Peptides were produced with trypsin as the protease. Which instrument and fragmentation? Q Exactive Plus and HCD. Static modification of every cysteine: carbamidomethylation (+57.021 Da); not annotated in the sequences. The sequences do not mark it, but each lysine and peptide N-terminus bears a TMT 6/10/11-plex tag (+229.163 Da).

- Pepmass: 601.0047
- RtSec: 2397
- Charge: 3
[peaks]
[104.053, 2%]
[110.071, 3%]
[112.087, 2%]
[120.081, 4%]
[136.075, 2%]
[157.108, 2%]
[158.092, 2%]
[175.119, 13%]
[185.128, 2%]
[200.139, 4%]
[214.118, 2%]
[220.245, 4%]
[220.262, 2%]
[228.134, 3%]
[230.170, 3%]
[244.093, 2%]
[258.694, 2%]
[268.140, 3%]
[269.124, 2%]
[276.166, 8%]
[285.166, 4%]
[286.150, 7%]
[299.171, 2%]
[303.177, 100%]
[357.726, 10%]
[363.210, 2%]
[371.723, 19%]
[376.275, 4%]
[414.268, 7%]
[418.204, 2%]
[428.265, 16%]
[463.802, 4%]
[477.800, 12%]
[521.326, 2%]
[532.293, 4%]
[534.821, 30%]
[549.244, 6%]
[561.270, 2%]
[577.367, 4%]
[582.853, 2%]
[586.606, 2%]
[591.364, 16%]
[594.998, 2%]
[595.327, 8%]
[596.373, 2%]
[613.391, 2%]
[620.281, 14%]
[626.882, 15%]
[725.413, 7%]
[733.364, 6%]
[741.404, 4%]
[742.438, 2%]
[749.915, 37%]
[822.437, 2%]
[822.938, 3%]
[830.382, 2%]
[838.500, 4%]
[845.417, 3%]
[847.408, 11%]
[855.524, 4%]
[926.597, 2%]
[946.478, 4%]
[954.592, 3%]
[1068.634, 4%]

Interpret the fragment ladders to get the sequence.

The precursor at m/z 601.0047, charge 3+, has a neutral mass of 1799.992 Da.

Here is the y series, read from the C-terminus and starting from water plus a proton (19.018):
y1 175.119: +156.101 = R
y2 303.177: +128.058 = Q
y3 418.204: +115.027 = D
y4 549.244: +131.040 = M
y5 620.281: +71.037 = A
y6 733.364: +113.083 = L/I
y7 847.408: +114.044 = N
y8 946.478: +99.070 = V
MH+ - last y ion: 854.52 = a gap (residues unknown)

The b-ion series, read from the N-terminus, with a start of 1.007 (one proton):
b? 613.391: +612.384 = a gap (residues unknown)
b? 742.438: +129.047 = E
b? 855.524: +113.086 = L/I
b? 954.592: +99.068 = V
b? 1068.634: +114.042 = N

Combined: [gap 612.384]ELVNLAMDQR. These steps give only the mass of each gap. L is written for L/I.

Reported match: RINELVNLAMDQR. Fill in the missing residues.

612.384 = [TMT6plex]-RIN (calculated 612.391)
The peptide's calculated mass is 1799.988 Da.

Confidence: confident
Assignments: {"immonium M": 104.053, "immonium R-NH3": 112.087, "y_1-H2O+": 157.108, "y_1-NH3+": 158.092, "y_1+": 175.119, "int LA": 185.128, "int IN-CO": 200.139, "int VN": 214.118, "int IN": 228.134, "intact tag": 230.170, "int NE": 244.093, "y_2-H2O+": 285.166, "y_2-NH3+": 286.150, "int NLA": 299.171, "y_2+": 303.177, "b_4-NH3++": 363.210, "b_4++": 371.723, "y_3+": 418.204, "b_5++": 428.265, "b_6++": 477.800, "b_7++": 534.821, "y_4+": 549.244, "b_8-NH3++": 582.853, "b_8++": 591.364, "precursor-H2O+++": 594.998, "precursor-NH3+++": 595.327, "b_3-NH3+": 596.373, "b_3+": 613.391, "y_5+": 620.281, "b_9++": 626.882, "b_4-NH3+": 725.413, "y_6+": 733.364, "b_11-NH3++": 741.404, "b_4+": 742.438, "b_11++": 749.915, "y_7-NH3+": 830.382, "b_5-NH3+": 838.500, "y_7+": 847.408, "b_5+": 855.524, "a_6+": 926.597, "y_8+": 946.478, "b_6+": 954.592, "b_7+": 1068.634}